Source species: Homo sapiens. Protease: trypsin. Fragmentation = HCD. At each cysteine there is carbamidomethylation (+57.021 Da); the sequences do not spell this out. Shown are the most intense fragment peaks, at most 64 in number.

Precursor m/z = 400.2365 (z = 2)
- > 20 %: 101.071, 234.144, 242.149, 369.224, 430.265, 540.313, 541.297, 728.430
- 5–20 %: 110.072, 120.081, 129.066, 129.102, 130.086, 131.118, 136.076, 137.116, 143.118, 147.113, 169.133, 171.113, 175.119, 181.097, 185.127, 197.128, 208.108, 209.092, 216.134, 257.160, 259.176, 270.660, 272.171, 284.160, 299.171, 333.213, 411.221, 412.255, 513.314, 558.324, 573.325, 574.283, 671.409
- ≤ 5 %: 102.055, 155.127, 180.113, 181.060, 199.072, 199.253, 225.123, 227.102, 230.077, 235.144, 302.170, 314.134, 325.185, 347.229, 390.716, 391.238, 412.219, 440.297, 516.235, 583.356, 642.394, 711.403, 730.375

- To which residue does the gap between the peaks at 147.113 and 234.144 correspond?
  The separation is 87.031, consistent with serine (S) at residue mass 87.032.

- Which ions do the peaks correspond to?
  147.113 y1; 234.144 y2; 333.213 y3; 430.265 y4; 558.324 y5; 671.409 y6; 728.430 y7; 129.066 b2; 242.149 b3; 129.102 y1-H2O; 130.086 y1-NH3; 216.134 y2-H2O; 412.255 y4-H2O; 540.313 y5-H2O; 541.297 y5-NH3; 270.660 y5-H2O 2+; 711.403 y7-NH3; 101.071 a2; 143.118 int(GL-CO); 169.133 int(PV-CO); 171.113 int(GL); 197.128 int(PV); 284.160 int(PVS); 299.171 int(GLQ); 325.185 int(QPV); 412.219 int(QPVS)

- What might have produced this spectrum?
  AGLQPVSK - 0.99

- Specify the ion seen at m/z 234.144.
  m/z: 234.144 | Ion: y2 | Description: the last 2 residues (SK), charge 1+

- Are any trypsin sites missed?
  Missed sites: 0.

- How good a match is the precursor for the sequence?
  Against the calculated m/z of 400.2373, the error is -1.9 ppm.

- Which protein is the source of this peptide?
  Nucleic acid dioxygenase ALKBH1 (ALKBH1, Q13686), residues 80 to 87.